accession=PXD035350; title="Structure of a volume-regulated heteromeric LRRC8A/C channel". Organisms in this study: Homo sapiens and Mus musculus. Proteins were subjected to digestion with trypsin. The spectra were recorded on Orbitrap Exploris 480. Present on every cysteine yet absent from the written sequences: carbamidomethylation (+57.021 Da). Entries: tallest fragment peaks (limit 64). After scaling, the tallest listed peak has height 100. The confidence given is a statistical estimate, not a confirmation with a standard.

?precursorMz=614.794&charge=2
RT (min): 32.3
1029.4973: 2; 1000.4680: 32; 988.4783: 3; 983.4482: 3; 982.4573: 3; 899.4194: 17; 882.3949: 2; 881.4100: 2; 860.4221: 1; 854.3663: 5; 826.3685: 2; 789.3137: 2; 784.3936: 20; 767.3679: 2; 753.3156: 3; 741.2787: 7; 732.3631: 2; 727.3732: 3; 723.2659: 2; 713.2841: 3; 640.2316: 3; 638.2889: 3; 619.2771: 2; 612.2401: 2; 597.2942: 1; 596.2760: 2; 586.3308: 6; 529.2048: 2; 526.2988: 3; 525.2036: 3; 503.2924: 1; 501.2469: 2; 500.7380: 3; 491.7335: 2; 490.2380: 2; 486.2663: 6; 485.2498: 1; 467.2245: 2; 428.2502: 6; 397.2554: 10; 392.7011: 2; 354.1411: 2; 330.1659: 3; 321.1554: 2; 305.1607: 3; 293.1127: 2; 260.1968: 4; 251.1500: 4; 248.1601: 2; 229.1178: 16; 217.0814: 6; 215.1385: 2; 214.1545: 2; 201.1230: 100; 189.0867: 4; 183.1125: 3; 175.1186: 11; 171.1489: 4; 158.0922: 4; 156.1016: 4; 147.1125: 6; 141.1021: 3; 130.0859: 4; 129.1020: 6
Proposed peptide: DITDGNSEHLK [very strong, 99%]
Elemental formula: C50H81N15O21; Explained intensity: 69%; Bond coverage: 8 of 10; Termini: one end was not made by the enzyme
Assigned peaks:
1029.4973: 2 (none); 1000.4680: 32 (y9); 988.4783: 3 (none); 983.4482: 3 (y9-NH3); 982.4573: 3 (y9-H2O); 899.4194: 17 (y8); 882.3949: 2 (y8-NH3); 881.4100: 2 (y8-H2O); 860.4221: 1 (none); 854.3663: 5 (none); 826.3685: 2 (none); 789.3137: 2 (none); 784.3936: 20 (y7); 767.3679: 2 (y7-NH3); 753.3156: 3 (none); 741.2787: 7 (none); 732.3631: 2 (none); 727.3732: 3 (y6); 723.2659: 2 (none); 713.2841: 3 (none); 640.2316: 3 (none); 638.2889: 3 (none); 619.2771: 2 (none); 612.2401: 2 (none); 597.2942: 1 (none); 596.2760: 2 (none); 586.3308: 6 (none); 529.2048: 2 (none); 526.2988: 3 (y4); 525.2036: 3 (none); 503.2924: 1 (none); 501.2469: 2 (none); 500.7380: 3 (y9^2); 491.7335: 2 (y9-H2O^2); 490.2380: 2 (none); 486.2663: 6 (none); 485.2498: 1 (none); 467.2245: 2 (internal-SEHL); 428.2502: 6 (none); 397.2554: 10 (y3); 392.7011: 2 (y7^2); 354.1411: 2 (internal-SEH); 330.1659: 3 (b3); 321.1554: 2 (none); 305.1607: 3 (none); 293.1127: 2 (none); 260.1968: 4 (y2); 251.1500: 4 (internal-HL); 248.1601: 2 (none); 229.1178: 16 (b2); 217.0814: 6 (internal-TD); 215.1385: 2 (internal-IT); 214.1545: 2 (none); 201.1230: 100 (a2); 189.0867: 4 (internal-TD-CO); 183.1125: 3 (none); 175.1186: 11 (none); 171.1489: 4 (none); 158.0922: 4 (none); 156.1016: 4 (none); 147.1125: 6 (y1); 141.1021: 3 (none); 130.0859: 4 (y1-NH3); 129.1020: 6 (y1-H2O)